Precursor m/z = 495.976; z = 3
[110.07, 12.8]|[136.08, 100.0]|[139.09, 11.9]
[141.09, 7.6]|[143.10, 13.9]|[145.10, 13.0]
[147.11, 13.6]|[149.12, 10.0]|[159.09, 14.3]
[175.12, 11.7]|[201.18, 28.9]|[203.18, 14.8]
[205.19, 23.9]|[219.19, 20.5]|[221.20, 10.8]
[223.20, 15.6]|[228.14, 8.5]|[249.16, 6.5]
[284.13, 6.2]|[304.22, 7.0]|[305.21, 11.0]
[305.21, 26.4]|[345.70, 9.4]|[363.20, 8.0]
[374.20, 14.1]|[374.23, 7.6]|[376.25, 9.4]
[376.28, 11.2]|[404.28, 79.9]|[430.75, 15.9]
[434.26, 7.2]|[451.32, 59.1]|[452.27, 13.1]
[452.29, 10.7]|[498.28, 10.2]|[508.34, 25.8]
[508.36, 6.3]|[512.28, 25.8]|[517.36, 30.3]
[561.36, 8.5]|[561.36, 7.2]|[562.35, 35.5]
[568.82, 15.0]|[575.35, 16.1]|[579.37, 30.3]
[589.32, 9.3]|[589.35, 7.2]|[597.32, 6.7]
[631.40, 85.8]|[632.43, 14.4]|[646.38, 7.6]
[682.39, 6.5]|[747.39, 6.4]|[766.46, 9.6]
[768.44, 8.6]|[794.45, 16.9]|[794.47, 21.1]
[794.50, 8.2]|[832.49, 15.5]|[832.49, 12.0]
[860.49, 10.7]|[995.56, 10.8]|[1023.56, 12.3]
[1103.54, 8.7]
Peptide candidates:
1) [iTRAQ8plex]-VINYLQK[iTRAQ8plex] (prob. 99%)
Mods: an iTRAQ 8-plex tag on the N-terminus and an iTRAQ 8-plex tag on K7 | Formula: C55[13C]14H116N16[15N]2O17 | Bonds covered: 6 of 6 | Neutral mass: 1484.906 Da | Order not shown by the fragments: none
Peak assignments: 451.32 [y1 +K[iTRAQ8plex]]; 579.37 [y2 +Q]; 404.28 [b1 +[iTRAQ8plex]-V]; 517.36 [b2 +I]; 631.40 [b3 +N]; 794.47 [b4 +Y]; 561.36 [y2-H2O]; 562.35 [y2-NH3]; 136.08 [imm Y]; 305.21 [cleaved tag]

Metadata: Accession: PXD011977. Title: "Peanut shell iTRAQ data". The sample was prepared from Arachis hypogaea. Conditions of this sample: run type: fraction series; material: shell; extract: high-pH reversed-phase peptide fraction; itraq channels: mixed treatment conditions. Peptides were produced with trypsin as the protease. Run on TripleTOF 5600.